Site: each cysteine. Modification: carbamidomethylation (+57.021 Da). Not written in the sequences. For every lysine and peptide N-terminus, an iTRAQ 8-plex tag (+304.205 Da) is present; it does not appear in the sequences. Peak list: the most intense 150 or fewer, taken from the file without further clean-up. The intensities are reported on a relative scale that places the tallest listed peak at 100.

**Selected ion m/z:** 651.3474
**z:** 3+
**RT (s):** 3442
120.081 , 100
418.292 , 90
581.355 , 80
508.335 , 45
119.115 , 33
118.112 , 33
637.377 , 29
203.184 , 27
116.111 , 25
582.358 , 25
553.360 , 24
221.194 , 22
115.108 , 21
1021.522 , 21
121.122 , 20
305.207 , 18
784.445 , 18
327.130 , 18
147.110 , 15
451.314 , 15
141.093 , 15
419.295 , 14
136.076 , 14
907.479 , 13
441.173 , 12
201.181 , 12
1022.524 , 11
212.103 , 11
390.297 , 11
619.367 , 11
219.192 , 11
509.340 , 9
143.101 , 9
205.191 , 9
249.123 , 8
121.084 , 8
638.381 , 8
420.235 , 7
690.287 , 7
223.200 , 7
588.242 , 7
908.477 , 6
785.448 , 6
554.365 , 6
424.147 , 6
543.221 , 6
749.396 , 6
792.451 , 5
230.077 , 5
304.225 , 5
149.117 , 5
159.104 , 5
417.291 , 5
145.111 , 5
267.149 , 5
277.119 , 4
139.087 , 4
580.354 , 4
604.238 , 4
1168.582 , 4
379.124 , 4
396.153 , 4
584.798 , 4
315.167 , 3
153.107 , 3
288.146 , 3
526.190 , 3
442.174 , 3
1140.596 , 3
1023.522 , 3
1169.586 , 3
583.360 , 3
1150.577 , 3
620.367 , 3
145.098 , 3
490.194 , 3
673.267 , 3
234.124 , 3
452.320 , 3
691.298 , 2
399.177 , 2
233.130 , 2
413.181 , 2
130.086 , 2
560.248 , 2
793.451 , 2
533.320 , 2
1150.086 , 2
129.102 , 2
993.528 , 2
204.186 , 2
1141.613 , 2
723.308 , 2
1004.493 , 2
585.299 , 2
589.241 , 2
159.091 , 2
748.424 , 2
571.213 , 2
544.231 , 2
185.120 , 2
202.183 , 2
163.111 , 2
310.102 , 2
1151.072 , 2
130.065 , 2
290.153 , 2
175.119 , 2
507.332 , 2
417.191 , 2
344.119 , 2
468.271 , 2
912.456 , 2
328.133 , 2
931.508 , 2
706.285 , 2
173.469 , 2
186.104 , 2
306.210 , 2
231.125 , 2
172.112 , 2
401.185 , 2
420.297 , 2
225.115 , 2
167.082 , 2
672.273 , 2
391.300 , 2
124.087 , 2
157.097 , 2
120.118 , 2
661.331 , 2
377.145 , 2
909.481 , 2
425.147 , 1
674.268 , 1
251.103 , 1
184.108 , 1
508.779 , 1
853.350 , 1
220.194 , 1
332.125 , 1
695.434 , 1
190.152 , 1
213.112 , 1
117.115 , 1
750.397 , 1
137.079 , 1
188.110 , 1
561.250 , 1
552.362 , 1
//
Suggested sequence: LYPNDNFFEGK 99%
Molecular formula: C77[13C]14H134N20[15N]2O25 | Calculated mass: 1951.0301 Da | Bonds covered: 9 of 10 | Precursor neutral mass: 1951.020 Da
Marked peaks: tag reporter (115.108), tag reporter (116.111), tag reporter (117.115), tag reporter (118.112), tag reporter (119.115), tag reporter (120.118), tag reporter (121.122), Y immonium (136.076), Y immonium iso1 (137.079), int. PN-CO (184.108), int. PN (212.103), int. ND (230.077), int. PND (327.130), int. PND iso1 (328.133), int. NDN (344.119), int. DNF (377.145), a1 (390.297), a1 iso1 (391.300), b1 (418.292), b1 iso1 (419.295), b1 iso2 (420.297), y1 (451.314), y1 iso1 (452.320), y2 (508.335), y2 iso1 (509.340), a2 (553.360), a2 iso1 (554.365), b2 (581.355), b2 iso1 (582.358), b2 iso2 (583.360), y3-H2O (619.367), y3-H2O iso1 (620.367), y3 (637.377), y3 iso1 (638.381), y4 (784.445), y4 iso1 (785.448), b4 (792.451), b4 iso1 (793.451), b5 (907.479), b5 iso1 (908.477), b5 iso2 (909.481), y5 (931.508), a6 (993.528), b6-NH3 (1004.493), b6 (1021.522), b6 iso1 (1022.524), b6 iso2 (1023.522), a7 (1140.596), b7 (1168.582), b7 iso1 (1169.586)

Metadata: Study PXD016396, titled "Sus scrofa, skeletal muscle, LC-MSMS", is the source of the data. Sample: Sus scrofa domesticus. Sample conditions: run type: fraction series; strain: Duroc x Landrace x Large White crossbred; material: longissimus dorsi skeletal muscle; multiplexed diets: control (1.31% lysine), lysine deficiency (0.83% lysine), lysine rescue, pooled reference; fraction: 14. Digestion of the proteins employed trypsin. Instrument = Orbitrap Fusion; fragmentation = HCD.